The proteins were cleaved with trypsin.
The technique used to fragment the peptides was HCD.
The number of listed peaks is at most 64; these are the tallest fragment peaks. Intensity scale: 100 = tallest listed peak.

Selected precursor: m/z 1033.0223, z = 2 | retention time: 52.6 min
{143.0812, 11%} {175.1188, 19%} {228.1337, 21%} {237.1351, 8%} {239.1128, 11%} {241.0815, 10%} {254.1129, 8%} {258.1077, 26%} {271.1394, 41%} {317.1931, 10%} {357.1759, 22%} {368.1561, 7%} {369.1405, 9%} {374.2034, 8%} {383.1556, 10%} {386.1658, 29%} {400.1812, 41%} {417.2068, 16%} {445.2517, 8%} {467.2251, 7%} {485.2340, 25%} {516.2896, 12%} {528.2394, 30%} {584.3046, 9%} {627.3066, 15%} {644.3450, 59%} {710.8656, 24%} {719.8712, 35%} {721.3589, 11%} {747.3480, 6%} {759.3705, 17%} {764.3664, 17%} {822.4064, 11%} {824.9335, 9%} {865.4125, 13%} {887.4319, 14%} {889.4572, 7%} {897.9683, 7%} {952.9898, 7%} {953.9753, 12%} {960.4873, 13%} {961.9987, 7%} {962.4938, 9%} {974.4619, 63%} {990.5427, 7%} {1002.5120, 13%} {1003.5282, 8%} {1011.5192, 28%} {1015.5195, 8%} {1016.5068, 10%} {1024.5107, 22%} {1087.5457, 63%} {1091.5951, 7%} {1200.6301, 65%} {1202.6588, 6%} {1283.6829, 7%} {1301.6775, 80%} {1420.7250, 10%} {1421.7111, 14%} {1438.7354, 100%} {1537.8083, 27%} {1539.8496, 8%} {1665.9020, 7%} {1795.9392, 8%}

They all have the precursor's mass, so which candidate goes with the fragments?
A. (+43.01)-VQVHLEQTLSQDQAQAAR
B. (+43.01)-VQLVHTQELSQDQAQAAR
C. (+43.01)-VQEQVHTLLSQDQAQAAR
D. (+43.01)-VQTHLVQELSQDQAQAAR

Option C. Matched b and y ions by option: 15 for A, 15 for B, 22 for C and 15 for D.

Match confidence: 0.99
Labelled peaks: 175.12: y1, 317.19: y3, 445.25: y4, 516.29: y5, 644.35: y6, 759.37: y7, 887.43: y8, 974.46: y9, 1087.55: y10, 1200.63: y11, 1301.68: y12, 1438.74: y13, 719.87: y13++, 1537.81: y14, 143.08: b1, 271.14: b2, 400.18: b3, 528.24: b4, 627.31: b5, 764.37: b6, 865.41: b7, 1421.71: b12, 1420.73: y13-H2O, 710.87: y13-H2O++, 254.11: b2-NH3, 383.16: b3-NH3, 960.49: b8-H2O, 1024.51: precursor-NH3++, 228.13: int. QV, 237.14: int. VH, 239.11: int. HT, 258.11: int. QE, 357.18: int. EQV, 368.16: int. QEQ-H2O, 386.17: int. QEQ, 485.23: int. QEQV